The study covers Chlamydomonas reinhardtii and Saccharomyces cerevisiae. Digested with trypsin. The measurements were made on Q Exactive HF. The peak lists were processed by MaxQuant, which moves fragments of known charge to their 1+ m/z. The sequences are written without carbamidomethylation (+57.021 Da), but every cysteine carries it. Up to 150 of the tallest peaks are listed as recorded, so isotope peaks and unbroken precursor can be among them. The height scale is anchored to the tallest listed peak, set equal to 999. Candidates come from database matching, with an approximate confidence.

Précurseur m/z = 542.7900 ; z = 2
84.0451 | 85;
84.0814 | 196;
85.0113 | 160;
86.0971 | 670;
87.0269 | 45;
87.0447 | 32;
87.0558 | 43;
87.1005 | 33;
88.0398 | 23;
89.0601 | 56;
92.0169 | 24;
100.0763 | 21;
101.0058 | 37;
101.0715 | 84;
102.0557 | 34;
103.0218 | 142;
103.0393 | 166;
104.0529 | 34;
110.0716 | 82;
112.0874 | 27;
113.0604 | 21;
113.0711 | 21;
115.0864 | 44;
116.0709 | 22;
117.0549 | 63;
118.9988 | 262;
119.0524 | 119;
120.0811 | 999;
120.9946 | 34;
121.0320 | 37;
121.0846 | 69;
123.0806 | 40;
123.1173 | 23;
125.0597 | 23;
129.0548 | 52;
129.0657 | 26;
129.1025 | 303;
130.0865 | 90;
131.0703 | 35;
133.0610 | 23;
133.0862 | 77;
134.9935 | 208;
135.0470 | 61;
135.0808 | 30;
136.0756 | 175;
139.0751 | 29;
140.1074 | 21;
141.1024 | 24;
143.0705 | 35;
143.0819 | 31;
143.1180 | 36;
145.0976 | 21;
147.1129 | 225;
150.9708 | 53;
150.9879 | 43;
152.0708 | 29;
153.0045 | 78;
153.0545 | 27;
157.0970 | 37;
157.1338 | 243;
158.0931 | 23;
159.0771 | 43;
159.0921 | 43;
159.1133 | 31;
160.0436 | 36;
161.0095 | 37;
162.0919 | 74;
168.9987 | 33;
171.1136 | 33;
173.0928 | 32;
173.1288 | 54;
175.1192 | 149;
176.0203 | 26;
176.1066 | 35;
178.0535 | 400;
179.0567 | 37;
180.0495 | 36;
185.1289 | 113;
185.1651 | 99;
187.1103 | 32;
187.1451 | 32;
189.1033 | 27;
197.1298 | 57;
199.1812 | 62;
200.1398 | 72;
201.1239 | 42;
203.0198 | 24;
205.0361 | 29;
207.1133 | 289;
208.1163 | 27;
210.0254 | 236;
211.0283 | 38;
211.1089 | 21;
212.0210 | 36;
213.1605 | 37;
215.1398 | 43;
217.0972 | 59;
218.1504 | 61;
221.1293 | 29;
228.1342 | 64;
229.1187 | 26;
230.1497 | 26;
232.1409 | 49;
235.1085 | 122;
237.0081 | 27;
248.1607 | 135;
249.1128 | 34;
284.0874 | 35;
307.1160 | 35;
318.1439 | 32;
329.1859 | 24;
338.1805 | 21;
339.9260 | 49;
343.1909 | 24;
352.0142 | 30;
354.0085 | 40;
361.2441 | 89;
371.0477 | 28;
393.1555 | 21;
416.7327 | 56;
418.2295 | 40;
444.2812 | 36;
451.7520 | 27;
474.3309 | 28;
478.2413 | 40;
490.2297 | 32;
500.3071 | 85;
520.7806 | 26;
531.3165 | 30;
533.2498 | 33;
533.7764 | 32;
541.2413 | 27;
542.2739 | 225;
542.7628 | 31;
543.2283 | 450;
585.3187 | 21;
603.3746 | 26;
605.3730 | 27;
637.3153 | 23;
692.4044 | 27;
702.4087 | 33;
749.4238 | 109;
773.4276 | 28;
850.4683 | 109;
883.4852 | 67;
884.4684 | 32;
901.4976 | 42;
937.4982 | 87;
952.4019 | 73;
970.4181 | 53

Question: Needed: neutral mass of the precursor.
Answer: 1083.565 Da, from (m/z − 1.00728) × 2.

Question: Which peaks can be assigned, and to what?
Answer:
147.11 → y_1
248.16 → y_2
361.24 → y_3
474.33 → y_4
605.37 → y_5
692.40 → y_6
749.42 → y_7
850.47 → y_8
937.50 → y_9
235.11 → b_2
129.10 → y_1-H2O
130.09 → y_1-NH3
230.15 → y_2-H2O
416.73 → y_8-H2O++
217.10 → b_2-H2O
318.14 → b_3-H2O
207.11 → a_2
84.08 → imm K-NH3
86.10 → imm L/I
104.05 → imm M
120.08 → imm F
121.08 → imm F isotope
208.12 → a_2 isotope

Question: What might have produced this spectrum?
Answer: FSTGSMLLTK, probability 99%